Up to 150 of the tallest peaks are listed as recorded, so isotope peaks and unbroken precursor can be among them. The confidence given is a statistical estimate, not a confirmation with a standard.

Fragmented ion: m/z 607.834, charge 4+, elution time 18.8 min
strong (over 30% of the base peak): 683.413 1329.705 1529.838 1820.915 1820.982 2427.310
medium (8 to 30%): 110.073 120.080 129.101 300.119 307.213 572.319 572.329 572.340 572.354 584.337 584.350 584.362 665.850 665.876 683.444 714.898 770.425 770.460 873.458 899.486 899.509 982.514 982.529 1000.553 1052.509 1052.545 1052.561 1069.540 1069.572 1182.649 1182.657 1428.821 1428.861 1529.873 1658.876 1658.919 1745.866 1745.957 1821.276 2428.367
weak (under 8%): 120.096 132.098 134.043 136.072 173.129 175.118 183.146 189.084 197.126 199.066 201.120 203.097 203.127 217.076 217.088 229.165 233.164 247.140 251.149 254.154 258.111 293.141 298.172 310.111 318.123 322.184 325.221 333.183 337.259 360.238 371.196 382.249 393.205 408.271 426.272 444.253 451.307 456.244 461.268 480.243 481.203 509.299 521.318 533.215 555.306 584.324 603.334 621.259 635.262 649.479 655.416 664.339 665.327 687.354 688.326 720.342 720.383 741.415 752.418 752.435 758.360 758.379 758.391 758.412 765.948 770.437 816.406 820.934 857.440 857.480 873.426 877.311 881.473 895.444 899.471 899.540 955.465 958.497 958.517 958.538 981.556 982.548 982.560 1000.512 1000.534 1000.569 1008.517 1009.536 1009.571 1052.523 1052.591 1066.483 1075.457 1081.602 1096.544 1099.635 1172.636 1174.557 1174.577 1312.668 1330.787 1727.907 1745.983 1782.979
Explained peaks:
immonium H: 110.07
immonium F: 120.08
internal VT-28: 173.13
y1: 175.12
internal PV: 197.13
internal VT: 201.12
internal VF: 247.14
internal HL: 251.15
internal PVT: 298.17
b3-18: 307.21
y2: 322.18
b3: 325.22
b4-18: 408.27
b4: 426.27
internal PVTTG: 456.24
b5-18: 509.30
y4-17: 555.31
y4: 572.33
b6: 584.34
precursor-18^4: 603.33
a7: 655.42
b18^3: 665.33
b7: 683.41
y5: 687.35
y11^2: 714.90
b14-17^2: 720.38
b8-18: 752.44
b8: 770.44
y6: 816.41
y13-18^2: 820.93
y14^2: 873.46
b9-18: 881.47
b9: 899.49
y7-17: 955.47
b10-18: 982.51
b10: 1000.53
y8-17: 1052.52
y18^2: 1052.55
y8: 1069.54
b11-18: 1081.60
b11: 1099.64
y9: 1182.65
y10-17: 1312.67
y10: 1329.71
y11: 1428.82
y12: 1529.84
y13: 1658.88
y14-18: 1727.91
y14: 1745.87
Candidates, best first:
#1 KPVTTGVSETVFLPREDHLFR, high, 99%
Calculated monoisotopic mass: 2427.2910 Da; From protein: HLA class II histocompatibility antigen, DR alpha chain (HLA-DRA, P01903); Position in protein: 151-171; Species: Homo sapiens; Stretches of unproven order: K1-V3, T5-G6, P14-R15

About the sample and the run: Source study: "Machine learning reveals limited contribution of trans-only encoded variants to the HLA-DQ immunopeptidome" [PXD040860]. The sample derives from Homo sapiens. Conditions of this sample: run type: fraction series; strain: IHW09060; material: HLA-homozygous B lymphoblastoid cells; medium: RPMI with 15% fetal bovine serum and sodium pyruvate; extract: HLA-DQ-bound peptides (SPVL3 antibody affinity eluate); fraction: RP-HPLC fraction 22. Measurement was carried out with no protease digestion. The peptides were measured on TripleTOF 5600.